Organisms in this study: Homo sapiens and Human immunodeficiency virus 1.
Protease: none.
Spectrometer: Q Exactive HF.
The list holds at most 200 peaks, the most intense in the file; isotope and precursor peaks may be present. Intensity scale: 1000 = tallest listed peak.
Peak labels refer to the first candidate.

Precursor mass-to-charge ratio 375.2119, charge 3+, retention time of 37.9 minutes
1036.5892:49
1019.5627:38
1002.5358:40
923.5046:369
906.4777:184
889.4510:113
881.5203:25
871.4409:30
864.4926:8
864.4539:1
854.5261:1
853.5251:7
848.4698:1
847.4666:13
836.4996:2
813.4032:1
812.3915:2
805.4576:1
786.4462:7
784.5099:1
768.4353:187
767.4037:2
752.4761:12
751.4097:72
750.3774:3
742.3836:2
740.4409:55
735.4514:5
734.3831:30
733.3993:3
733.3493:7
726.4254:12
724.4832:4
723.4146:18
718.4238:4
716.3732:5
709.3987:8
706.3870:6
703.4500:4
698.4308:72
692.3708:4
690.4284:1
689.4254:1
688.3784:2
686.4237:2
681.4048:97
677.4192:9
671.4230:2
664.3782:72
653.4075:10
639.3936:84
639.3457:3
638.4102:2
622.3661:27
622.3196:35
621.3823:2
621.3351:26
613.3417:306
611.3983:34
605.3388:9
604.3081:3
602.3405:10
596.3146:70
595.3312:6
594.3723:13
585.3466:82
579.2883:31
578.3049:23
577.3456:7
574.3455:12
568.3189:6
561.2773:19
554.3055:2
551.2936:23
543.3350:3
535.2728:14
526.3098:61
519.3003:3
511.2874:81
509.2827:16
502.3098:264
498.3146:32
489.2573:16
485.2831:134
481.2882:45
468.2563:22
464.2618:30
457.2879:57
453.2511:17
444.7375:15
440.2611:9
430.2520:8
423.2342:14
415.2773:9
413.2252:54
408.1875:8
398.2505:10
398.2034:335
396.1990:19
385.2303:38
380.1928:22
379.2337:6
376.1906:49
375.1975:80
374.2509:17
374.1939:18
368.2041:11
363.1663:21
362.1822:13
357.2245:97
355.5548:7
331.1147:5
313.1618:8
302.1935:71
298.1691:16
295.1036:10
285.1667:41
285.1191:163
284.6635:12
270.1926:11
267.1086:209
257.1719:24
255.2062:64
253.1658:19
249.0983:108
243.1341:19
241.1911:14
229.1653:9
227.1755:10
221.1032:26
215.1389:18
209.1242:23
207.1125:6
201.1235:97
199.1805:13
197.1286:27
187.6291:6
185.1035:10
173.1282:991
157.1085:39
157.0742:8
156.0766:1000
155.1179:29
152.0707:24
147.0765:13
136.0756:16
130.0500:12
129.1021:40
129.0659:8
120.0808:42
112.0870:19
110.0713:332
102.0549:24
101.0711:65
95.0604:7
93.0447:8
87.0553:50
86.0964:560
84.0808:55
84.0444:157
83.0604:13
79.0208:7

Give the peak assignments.
84.0444: imm E-H2O
86.0964: imm L/I
101.0711: imm Q
102.0549: imm E
110.0713: imm H
112.0870: imm R-NH3
156.0766: y1
173.1282: a2
199.1805: int(IL-CO)
201.1235: b2
215.1389: int(LE-CO)
227.1755: int(IL)
243.1341: int(LE)
257.1719: int(RQ-CO)
267.1086: y2-H2O
270.1926: int(IR)
285.1191: y2
285.1667: int(RQ)
298.1691: b5-H2O++
357.2245: b3
380.1928: y3-H2O
398.2034: y3
398.2505: int(IRQ)
413.2252: int(RQQ)
453.2511: y7-H2O++
457.2879: a4
468.2563: b4-NH3
485.2831: b4
511.2874: y4
526.3098: int(IRQQ)
585.3466: a5
595.3312: b5-H2O
596.3146: b5-NH3
613.3417: b5
621.3351: y5-H2O
622.3196: y5-NH3
639.3457: y5
698.4308: a6
709.3987: b6-NH3
726.4254: b6
750.3774: y6-NH3
767.4037: y6
906.4777: y7-NH3
923.5046: y7
1019.5627: y8-NH3
1036.5892: y8

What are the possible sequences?
1. SIRQQILEH, 0.99

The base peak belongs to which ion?
m/z 156.0766 is labelled y1, which refers to the last residue (H), charge 1+.

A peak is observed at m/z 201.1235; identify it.
Ion: b2. m/z: 201.1235. Corresponds to the first 2 residues (SI), charge 1+.